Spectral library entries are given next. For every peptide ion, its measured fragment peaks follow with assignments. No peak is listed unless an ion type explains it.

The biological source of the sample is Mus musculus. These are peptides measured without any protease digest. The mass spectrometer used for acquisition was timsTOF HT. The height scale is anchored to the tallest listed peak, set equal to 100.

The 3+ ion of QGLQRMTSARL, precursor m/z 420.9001
> 271.174[15] "a3"
> 285.167[10] "internal-QR"
> 299.170[10] "b3"
> 359.238[19] "y3"
> 409.223[16] "b4-H2O"
> 414.896[100] "p-H2O^3+"
> 417.735[28] "y7^2+"
> 442.724[15] "b8-H2O^2+"
> 446.273[96] "y4"
> 472.756[13] "y8-H2O^2+"
> 473.251[33] "y8-NH3^2+"
> 481.763[93] "y8^2+"
> 538.307[29] "y9^2+"
> 547.321[59] "y5"
> 566.301[75] "b5-NH3"
> 566.818[76] "y10^2+"
> 678.364[24] "y6"
Reliability: 99%